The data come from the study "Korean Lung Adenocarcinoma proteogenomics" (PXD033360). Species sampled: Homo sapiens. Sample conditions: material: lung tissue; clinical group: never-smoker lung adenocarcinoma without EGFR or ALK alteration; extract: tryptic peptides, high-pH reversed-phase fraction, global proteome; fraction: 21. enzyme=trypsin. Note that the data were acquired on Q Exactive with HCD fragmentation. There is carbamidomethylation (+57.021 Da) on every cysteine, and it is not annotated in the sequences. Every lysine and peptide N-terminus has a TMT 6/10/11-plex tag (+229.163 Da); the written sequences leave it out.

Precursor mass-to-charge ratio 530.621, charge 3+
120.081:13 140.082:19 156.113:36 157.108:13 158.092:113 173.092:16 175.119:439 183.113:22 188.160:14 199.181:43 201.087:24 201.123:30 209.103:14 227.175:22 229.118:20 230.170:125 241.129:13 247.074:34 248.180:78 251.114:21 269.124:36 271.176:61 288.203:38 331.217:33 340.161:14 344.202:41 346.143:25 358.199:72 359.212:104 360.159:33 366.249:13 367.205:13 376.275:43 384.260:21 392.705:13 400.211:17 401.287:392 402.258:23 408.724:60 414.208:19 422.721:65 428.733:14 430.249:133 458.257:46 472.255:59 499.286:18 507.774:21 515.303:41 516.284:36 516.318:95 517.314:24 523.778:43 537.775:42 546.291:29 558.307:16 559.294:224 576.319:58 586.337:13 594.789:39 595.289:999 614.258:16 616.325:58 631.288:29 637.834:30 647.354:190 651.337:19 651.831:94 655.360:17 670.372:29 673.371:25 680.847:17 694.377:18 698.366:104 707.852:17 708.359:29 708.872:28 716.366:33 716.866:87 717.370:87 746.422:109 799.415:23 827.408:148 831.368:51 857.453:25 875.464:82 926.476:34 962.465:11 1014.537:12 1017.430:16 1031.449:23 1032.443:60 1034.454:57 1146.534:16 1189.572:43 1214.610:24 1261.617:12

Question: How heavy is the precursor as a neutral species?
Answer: 1588.841 Da; that is (m/z − 1.00728) times 3.

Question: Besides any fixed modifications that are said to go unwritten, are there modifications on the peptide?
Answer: The answer is no.

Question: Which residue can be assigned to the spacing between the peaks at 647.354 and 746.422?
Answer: The peaks are 99.068 apart, matching valine (V) with residue mass 99.068.

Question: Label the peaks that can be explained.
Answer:
175.119 → y1 +R
288.203 → y2 +L
401.287 → y3 +L
516.318 → y4 +D
647.354 → y5 +M
746.422 → y6 +V
875.464 → y7 +E
516.284 → y8 2+ +R
616.325 → y10 2+ +AE
359.212 → b1 +E
430.249 → b2 +A
559.294 → b3 +E
358.199 → b4 2+ +R
422.721 → b5 2+ +E
472.255 → b6 2+ +V
537.775 → b7 2+ +M
1189.572 → b8 +D
595.289 → b8 2+
651.831 → b9 2+ +L
157.108 → y1-H2O
158.092 → y1-NH3
271.176 → y2-NH3
384.260 → y3-NH3
499.286 → y4-NH3
857.453 → y7-H2O
1014.537 → y8-NH3
507.774 → y8-NH3 2+
1214.610 → y10-NH3
698.366 → b4-NH3
827.408 → b5-NH3
414.208 → b5-NH3 2+
926.476 → b6-NH3
331.217 → a1
402.258 → a2
173.092 → internal AE-CO
199.181 → internal LL-CO
201.087 → internal AE
201.123 → internal EV-CO
227.175 → internal LL
229.118 → internal EV
247.074 → internal MD
346.143 → internal VMD
360.159 → internal EVM
230.170 → intact tag

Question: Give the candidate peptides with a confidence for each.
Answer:
  EAEREVMDLLR (confident)

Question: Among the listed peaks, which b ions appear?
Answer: b1, b2, b3, b4, b5, b6, b7, b8 and b9.

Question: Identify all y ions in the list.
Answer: y1, y2, y3, y4, y5, y6, y7, y8 and y10.

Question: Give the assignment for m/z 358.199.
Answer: m/z 358.199 is b4 2+: the first 4 residues (EAER), charge 2+.

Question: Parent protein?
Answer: Laminin subunit gamma-1 (LAMC1, P11047), residues 1077 to 1087.